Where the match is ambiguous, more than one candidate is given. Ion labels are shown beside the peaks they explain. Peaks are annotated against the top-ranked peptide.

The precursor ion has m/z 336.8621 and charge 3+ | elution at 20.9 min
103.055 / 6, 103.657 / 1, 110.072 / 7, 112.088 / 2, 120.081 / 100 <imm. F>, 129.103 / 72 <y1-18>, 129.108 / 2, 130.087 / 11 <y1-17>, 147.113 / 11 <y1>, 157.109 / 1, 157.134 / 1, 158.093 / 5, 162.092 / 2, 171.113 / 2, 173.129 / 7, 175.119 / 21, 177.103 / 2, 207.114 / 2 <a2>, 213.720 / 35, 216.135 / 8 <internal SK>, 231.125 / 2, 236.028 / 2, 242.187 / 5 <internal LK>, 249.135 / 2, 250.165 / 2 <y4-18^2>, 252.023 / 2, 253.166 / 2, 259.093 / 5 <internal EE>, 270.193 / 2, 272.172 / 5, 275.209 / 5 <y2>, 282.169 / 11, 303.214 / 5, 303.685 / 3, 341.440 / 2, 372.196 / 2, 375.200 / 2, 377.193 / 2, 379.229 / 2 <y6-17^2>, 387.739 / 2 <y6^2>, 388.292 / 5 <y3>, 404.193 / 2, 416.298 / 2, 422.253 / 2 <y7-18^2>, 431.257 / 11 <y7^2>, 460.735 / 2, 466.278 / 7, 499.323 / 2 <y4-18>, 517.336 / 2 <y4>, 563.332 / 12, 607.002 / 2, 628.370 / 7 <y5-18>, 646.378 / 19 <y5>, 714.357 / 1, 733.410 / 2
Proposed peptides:
1) FSKEELKK, probability 99%
Modifications: none | Calculated mass: 1007.5651 Da | Bond coverage: 7 of 7 | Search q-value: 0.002 | Source protein: Cell division cycle 5-like protein (CDC5L, Q99459) | Taxon: Homo sapiens | Observed mass: 1007.564 Da | Order taken from the database: none

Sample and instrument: Experimental condition: material: SDS-PAGE gel band of immunoprecipitate; treatment: immunoprecipitation with monoclonal antibody; extract: antibody pull-down, in-gel digest. Proteolysis: trypsin. Fragmented using HCD.